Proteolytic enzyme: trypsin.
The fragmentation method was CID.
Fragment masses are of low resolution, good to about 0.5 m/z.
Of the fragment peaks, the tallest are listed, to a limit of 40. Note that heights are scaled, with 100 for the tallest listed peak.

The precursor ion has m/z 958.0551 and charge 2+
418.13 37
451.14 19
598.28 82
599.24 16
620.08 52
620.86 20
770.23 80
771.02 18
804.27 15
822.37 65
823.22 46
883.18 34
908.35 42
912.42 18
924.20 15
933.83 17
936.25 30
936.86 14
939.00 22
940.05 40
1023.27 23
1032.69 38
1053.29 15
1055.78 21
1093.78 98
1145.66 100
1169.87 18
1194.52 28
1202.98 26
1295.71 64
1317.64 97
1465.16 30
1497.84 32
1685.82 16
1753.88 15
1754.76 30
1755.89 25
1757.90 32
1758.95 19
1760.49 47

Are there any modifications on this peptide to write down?
Yes, the peptide bears an iTRAQ 8-plex tag on the N-terminus and an iTRAQ 8-plex tag on K12.

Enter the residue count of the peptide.
12 residues in total.

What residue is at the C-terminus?
Lysine, written K.

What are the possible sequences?
(itraq8)-ISDTTPLIGDFK(itraq8) (0.99)

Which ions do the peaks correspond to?
418.13,b1
451.14,y1
598.28,y2
599.24,y2+i
620.08,b3
770.23,y4
804.27,b5-H2O
822.37,b5
883.18,y5
1032.69,b7
1093.78,y7
1145.66,b8
1194.52,y8
1295.71,y9
1317.64,b10
1497.84,y11

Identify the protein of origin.
Dihydroxy-acid dehydratase, mitochondrial (ILV3, P39522), residues 323 to 334.

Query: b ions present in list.
b1, b3, b5, b7, b8 and b10.

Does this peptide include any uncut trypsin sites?
Missed cleavages: none.

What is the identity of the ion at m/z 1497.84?
m/z 1497.84 is y11: the last 11 residues (SDTTPLIGDFK), charge 1+.